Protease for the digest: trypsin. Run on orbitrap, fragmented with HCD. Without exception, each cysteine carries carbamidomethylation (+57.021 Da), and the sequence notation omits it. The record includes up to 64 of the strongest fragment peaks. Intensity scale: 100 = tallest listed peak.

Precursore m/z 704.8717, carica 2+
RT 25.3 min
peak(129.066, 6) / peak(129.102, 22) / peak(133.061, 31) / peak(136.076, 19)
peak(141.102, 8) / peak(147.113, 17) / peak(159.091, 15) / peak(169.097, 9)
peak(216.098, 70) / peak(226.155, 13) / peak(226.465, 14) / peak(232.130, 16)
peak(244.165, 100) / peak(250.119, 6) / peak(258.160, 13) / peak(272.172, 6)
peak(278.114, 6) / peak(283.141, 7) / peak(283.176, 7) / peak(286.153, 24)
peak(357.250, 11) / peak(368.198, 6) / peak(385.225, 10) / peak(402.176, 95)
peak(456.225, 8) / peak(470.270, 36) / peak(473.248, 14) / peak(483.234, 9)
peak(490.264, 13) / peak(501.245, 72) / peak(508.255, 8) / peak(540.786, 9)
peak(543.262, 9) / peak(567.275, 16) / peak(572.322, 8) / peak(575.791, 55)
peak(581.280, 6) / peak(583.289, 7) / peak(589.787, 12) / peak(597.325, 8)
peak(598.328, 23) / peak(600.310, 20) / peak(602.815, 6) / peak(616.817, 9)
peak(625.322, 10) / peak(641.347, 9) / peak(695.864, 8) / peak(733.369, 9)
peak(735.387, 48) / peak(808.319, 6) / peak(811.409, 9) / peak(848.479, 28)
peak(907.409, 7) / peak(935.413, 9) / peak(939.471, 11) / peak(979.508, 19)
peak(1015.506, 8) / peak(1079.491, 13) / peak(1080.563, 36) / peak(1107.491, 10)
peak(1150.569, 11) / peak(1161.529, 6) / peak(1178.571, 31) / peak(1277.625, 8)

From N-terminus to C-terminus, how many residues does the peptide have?
Residues: 13.

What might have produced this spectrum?
GASLTMLHQPTPR, 99%

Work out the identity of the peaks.
b3 = 216.098, y6 = 735.387, y9 = 1080.563, y4 = 470.270, y7 = 848.479, y5 = 598.328, y8 = 979.508, y8^2+ = 490.264, b9 = 939.471, b8 = 811.409, y9^2+ = 540.786, b6-H2O = 543.262, int(TMLH) = 483.234, precursor-H2O^2+ = 695.864, y10^2+ = 597.325, y6^2+ = 368.198, y2 = 272.172, b2 = 129.066

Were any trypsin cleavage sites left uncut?
No missed sites.